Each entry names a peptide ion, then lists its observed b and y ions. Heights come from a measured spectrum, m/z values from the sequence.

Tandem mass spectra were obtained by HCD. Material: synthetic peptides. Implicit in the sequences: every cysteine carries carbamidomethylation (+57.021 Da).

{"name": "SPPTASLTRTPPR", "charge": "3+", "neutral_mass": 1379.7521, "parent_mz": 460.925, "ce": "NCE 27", "ms2": [[598.841,999,"y11++"],[550.315,80,"y10++"],[499.791,30,"y9++"],[185.092,80,"b2"]]}

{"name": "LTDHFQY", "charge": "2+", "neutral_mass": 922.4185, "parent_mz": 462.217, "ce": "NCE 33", "ms2": [[810.342,360,"y6"],[742.352,170,"b6"],[614.293,320,"b5"],[594.267,140,"y4"],[467.225,300,"b4"],[457.208,50,"y3"],[310.140,30,"y2"],[215.139,240,"b2"],[182.081,999,"y1"]]}

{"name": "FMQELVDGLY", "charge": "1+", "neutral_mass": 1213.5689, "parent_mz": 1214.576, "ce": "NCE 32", "ms2": [[1033.502,30,"b9"],[920.418,110,"b8"],[863.397,40,"b7"],[748.370,120,"b6"],[679.366,30,"y6"],[649.301,490,"b5"],[566.282,40,"y5"],[536.217,999,"b4"],[407.175,649,"b3"],[279.116,260,"b2"],[182.081,20,"y1"]]}